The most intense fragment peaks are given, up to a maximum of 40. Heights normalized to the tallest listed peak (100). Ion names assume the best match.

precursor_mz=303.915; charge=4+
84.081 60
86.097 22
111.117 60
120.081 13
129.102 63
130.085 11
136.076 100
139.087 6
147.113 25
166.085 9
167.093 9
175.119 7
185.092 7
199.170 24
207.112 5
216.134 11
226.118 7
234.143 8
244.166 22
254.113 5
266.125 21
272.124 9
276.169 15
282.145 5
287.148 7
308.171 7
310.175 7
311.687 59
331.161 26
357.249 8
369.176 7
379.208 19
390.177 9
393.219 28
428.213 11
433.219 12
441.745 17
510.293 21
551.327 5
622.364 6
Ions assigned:
147.113 → y1 +K
244.166 → y2 +P
357.249 → y3 +L
551.327 → y4 +H[Carbamidomethyl]
276.169 → y4++
622.364 → y5 +A
311.687 → y5++
393.219 → y6++ +Y
441.745 → y7++ +P
216.134 → b2 +SK
331.161 → b3 +D
166.085 → b3++
428.213 → b4 +P
129.102 → y1-H2O
130.085 → y1-NH3
266.125 → internal AH[Carbamidomethyl]
308.171 → internal H[Carbamidomethyl]L
379.208 → internal AH[Carbamidomethyl]L
84.081 → immonium K-NH3
86.097 → immonium L/I
136.076 → immonium Y
Best match: SKDPYAH[Carbamidomethyl]LPK
Estimated probability: 90%
Elemental formula: C55H85N15O16
Explained intensity: 70%

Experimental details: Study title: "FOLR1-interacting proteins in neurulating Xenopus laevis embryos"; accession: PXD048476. This one is from Xenopus laevis. Protease used: trypsin. MS used: Q Exactive.